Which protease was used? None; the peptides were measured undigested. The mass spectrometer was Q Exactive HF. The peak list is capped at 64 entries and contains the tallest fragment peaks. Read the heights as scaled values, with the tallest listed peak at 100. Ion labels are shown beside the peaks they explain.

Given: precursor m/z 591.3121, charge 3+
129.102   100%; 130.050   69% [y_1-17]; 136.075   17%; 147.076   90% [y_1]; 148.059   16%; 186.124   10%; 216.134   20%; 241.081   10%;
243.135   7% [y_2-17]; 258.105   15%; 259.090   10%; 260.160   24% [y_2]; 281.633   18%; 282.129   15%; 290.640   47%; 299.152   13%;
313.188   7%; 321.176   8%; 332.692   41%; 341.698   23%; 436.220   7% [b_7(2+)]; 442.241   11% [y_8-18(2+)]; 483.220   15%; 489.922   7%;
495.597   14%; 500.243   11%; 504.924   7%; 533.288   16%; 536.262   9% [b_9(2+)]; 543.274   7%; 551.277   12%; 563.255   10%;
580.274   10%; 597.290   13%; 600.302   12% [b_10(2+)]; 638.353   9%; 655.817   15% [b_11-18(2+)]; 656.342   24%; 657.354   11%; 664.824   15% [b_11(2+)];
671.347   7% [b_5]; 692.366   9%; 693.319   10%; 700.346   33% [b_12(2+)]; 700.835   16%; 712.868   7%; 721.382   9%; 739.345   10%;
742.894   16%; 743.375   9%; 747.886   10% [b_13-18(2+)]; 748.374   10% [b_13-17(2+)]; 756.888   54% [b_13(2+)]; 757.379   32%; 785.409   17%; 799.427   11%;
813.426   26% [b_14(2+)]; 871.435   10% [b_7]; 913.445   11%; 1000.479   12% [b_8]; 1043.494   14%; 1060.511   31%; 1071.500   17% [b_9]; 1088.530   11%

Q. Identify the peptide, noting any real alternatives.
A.
1) KERQEAEEAKEALLQ - 99%

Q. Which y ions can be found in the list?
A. y1 and y2.

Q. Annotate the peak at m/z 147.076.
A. mz=147.076; ion=y_1; description=the last residue (Q), charge 1+

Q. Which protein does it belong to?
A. Moesin (MSN, P26038), residues 391 to 405.

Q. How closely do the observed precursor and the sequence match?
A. The error is +1.8 ppm, given a calculated m/z of 591.3110.